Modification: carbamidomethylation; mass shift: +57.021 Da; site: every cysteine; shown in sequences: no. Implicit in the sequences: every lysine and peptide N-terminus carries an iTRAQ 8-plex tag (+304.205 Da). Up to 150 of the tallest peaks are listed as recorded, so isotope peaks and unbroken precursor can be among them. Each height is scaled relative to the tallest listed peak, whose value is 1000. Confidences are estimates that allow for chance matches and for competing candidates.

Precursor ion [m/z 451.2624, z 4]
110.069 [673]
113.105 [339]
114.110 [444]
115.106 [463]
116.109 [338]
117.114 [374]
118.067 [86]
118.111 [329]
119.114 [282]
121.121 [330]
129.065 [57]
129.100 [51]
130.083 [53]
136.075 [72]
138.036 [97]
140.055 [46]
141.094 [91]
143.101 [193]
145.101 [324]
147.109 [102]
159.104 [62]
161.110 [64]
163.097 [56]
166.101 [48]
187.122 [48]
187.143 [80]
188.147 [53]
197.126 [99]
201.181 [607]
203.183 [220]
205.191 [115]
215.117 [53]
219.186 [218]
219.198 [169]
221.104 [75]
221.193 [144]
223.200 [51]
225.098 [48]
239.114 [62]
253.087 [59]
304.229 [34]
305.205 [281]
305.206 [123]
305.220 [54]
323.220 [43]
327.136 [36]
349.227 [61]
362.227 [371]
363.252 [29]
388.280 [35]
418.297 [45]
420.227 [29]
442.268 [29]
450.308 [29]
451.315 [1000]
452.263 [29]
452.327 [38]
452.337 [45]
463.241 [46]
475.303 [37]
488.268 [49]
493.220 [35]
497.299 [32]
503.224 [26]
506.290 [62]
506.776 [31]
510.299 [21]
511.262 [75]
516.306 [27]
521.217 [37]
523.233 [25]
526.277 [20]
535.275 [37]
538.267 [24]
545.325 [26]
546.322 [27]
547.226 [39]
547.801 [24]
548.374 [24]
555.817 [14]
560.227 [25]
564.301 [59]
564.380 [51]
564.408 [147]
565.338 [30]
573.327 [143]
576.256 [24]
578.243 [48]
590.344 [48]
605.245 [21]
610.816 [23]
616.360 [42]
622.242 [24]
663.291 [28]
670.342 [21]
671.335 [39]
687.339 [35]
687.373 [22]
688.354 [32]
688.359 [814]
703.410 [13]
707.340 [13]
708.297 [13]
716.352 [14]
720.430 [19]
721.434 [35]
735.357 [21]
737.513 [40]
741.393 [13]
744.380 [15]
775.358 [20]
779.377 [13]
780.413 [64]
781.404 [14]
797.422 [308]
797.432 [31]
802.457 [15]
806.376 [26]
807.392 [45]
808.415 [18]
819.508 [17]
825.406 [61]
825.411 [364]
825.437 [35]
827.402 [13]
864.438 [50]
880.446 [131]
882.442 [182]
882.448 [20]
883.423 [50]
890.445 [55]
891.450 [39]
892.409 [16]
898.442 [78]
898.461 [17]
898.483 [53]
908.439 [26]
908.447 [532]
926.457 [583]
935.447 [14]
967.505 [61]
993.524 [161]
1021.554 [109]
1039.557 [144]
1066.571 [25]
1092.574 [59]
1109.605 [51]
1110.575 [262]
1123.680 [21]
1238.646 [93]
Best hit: GPNDHTIAQIK [99%]
Modified residues: only the fixed ones
Elemental formula: C65[13C]14H132N22[15N]2O23
Calculated monoisotopic mass: 1801.0308 Da
Explained intensity: 50%
Backbone bonds with an ion: 8 of 10
Protein: T-complex protein 1 subunit zeta (Ahy_A04g017088, A0A445D9Y2)
Residues: 381-391
Protein's organism: Arachis hypogaea
Measured neutral mass: 1801.020 Da
Residues whose order the peaks leave open: P2-N3, I10-K11
What each peak is: 110.069 [imm(H)], 113.105 [reporter], 114.110 [reporter], 115.106 [reporter], 116.109 [reporter], 117.114 [reporter], 118.111 [reporter], 119.114 [reporter], 121.121 [reporter], 221.104 [int HT-H2O], 239.114 [int HT], 362.227 [b1], 511.262 [b7-H2O++], 545.325 [a3], 564.408 [y2], 573.327 [b3], 610.816 [b9-H2O++], 670.342 [b4-H2O], 671.335 [b4-NH3], 688.359 [b4], 797.422 [a5], 807.392 [b5-H2O], 825.411 [b5], 898.461 [a6], 908.447 [b6-H2O], 926.457 [b6], 1021.554 [b7-H2O], 1039.557 [b7], 1092.574 [b8-H2O], 1110.575 [b8], 1238.646 [b9]

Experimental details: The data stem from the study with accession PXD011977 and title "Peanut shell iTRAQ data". Organism of origin: Arachis hypogaea. Sample conditions: run type: fraction series; material: shell; extract: high-pH reversed-phase peptide fraction; itraq channels: mixed treatment conditions. Proteins were digested with trypsin. Measurements were performed with TripleTOF 5600 as the instrument.